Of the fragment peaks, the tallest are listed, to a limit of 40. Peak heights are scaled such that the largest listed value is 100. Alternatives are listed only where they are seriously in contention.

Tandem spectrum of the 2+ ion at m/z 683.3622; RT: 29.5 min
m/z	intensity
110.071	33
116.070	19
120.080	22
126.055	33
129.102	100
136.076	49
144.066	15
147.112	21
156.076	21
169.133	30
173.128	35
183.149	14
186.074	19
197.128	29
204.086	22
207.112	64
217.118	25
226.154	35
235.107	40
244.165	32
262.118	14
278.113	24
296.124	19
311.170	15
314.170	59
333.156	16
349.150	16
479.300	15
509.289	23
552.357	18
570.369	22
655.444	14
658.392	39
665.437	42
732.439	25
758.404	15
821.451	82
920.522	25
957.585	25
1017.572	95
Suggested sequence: AYNPVYGNQVLK, 99%
Molecular formula: C63H96N16O18; Theoretical neutral mass: 1364.7089 Da; Precursor error: +0.7 ppm; Protein match: RNA-binding protein Musashi homolog Rbp6-like isoform X1 (LOC103512347, A0A1S4EF13); Residues: 124-135; Taxon: Diaphorina citri; Residues whose order the peaks leave open: A1-Y2, G7-L11
Ion assignments:
- 129.102: y1-H2O
- 136.076: Y immonium
- 147.112: y1
- 207.112: a2
- 235.107: b2
- 311.170: int. NPV
- 349.150: b3
- 509.289: y9(2+)
- 658.392: y6
- 821.451: y7
- 920.522: y8
- 1017.572: y9

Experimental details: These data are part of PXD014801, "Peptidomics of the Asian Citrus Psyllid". The sample analysed here came from Diaphorina citri. Take into account that no protease digestion was applied to these peptides. Acquisition instrument: Orbitrap Fusion Lumos.